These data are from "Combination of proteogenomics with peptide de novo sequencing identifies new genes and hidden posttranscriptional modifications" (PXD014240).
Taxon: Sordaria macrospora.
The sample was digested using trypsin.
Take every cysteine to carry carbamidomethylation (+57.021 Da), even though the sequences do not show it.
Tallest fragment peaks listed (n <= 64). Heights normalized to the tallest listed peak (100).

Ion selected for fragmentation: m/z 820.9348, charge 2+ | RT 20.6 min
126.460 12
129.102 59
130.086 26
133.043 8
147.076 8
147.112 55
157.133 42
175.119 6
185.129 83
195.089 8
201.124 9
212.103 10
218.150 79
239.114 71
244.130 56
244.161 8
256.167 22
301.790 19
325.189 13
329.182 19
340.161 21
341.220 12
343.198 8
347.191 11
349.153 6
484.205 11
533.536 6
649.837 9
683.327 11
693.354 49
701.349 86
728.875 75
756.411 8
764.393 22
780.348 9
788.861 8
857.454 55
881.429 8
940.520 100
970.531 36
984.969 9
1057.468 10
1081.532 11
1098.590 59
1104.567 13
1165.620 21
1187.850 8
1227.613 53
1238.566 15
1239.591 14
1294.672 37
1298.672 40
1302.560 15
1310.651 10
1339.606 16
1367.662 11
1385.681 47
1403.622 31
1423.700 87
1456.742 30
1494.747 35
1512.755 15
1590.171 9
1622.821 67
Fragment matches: 147.112: y1, 218.150: y2, 347.191: y3, 701.349: y6, 857.454: y7, 970.531: y8, 1098.590: y9, 1227.613: y10, 1298.672: y11, 649.837: y11(2+), 1385.681: y12, 693.354: y12(2+), 1456.742: y13, 728.875: y13(2+), 764.393: y14(2+), 185.129: b2, 256.167: b3, 343.198: b4, 940.520: b9, 1165.620: b11, 1294.672: b12, 1423.700: b13, 1494.747: b14, 129.102: y1-18, 130.086: y1-17, 201.124: y2-17, 329.182: y3-18, 683.327: y6-18, 325.189: b4-18, 157.133: a2, 484.205: int PQEE
Suggested sequence: LAASAEQLRPQEEAK, probability 0.99
PTMs: none; Matched intensity: 71%; Bond coverage: 13 of 14; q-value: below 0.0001; Source protein: Phosphoribosylaminoimidazole carboxylase (SMACR_02914, A0A8S9A0F3); Residues: 426-440; Organism: Sordaria macrospora; Observed mass: 1639.855 Da; Order taken from the database: P10-Q11